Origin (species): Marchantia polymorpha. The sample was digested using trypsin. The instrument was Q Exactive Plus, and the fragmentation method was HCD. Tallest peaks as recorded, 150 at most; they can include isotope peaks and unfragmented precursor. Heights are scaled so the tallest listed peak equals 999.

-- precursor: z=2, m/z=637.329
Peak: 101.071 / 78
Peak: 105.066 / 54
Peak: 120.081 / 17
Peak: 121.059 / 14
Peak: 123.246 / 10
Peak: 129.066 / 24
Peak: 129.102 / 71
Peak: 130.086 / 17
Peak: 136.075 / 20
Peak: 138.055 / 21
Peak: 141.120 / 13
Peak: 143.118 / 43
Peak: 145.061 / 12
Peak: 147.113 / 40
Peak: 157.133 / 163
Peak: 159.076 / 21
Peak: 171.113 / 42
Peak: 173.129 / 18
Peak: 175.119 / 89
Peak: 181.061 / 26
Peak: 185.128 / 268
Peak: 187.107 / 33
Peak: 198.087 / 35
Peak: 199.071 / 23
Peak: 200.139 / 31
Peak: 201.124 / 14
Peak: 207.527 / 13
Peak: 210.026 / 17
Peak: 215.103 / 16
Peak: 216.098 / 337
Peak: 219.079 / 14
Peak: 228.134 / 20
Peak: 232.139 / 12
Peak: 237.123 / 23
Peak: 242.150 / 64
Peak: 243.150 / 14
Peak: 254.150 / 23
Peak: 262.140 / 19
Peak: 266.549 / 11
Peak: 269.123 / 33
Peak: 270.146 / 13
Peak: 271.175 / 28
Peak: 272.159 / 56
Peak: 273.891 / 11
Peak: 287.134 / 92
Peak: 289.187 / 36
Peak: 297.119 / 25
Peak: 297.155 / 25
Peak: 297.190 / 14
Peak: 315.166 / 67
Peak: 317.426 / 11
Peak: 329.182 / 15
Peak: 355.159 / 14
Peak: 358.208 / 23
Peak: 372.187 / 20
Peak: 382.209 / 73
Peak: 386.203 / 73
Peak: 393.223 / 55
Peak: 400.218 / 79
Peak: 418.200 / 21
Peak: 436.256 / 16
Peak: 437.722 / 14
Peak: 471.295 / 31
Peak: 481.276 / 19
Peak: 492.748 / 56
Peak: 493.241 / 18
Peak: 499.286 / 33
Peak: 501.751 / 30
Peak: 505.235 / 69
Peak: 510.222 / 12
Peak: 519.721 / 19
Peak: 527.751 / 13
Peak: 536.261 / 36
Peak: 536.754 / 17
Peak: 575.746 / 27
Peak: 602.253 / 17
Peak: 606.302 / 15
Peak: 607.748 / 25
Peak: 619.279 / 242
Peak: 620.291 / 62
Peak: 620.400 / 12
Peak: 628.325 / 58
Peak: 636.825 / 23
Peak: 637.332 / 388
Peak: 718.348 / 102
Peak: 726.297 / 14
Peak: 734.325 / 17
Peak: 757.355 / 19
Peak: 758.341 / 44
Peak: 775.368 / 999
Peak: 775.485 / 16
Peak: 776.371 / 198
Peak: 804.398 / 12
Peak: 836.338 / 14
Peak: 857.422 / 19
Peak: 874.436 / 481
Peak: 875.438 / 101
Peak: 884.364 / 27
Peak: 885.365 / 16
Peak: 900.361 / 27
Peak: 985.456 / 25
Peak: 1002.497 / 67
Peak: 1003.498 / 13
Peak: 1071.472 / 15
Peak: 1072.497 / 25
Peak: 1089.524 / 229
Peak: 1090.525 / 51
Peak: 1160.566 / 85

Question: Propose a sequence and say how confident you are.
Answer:
  IASQVGVNSNER (confidence 99%)

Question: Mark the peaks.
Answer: imm(Q) = 101.071 | a2 = 157.133 | internal-AS = 159.076 | y1 = 175.119 | b2 = 185.128 | internal-SQ-H2O = 198.087 | internal-QV-CO = 200.139 | internal-SQ = 216.098 | internal-QV = 228.134 | b3-H2O = 254.150 | b3 = 272.159 | y2-NH3 = 287.134 | internal-SQV-H2O = 297.155 | internal-SQV = 315.166 | internal-SQVG = 372.187 | b4-H2O = 382.209 | internal-ASQV = 386.203 | b4 = 400.218 | y3 = 418.200 | y8²⁺ = 437.722 | a5 = 471.295 | b5-H2O = 481.276 | y9-H2O²⁺ = 492.748 | y9-NH3²⁺ = 493.241 | b5 = 499.286 | y9²⁺ = 501.751 | y4 = 505.235 | y10-H2O²⁺ = 536.261 | y10-NH3²⁺ = 536.754 | y5-NH3 = 602.253 | y5 = 619.279 | precursor-H2O²⁺ = 628.325 | precursor²⁺ = 637.332 | y6 = 718.348 | y7-H2O = 757.355 | y7-NH3 = 758.341 | y7 = 775.368 | y7 13C = 776.371 | y8 = 874.436 | y8 13C = 875.438 | y9 = 1002.497 | y9 13C = 1003.498 | y10-NH3 = 1072.497 | y10 = 1089.524 | y10 13C = 1090.525 | y11 = 1160.566

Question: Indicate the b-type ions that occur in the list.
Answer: b2, b3, b4 and b5.

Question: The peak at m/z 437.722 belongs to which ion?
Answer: Identity of m/z 437.722: y8²⁺ - the last 8 residues (VGVNSNER), charge 2+.

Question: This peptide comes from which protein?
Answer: MHD1 domain-containing protein (AXG93_2997s1100, A0A176VSY2), residues 679 to 690; the same sequence is also encoded elsewhere (other genes: 1).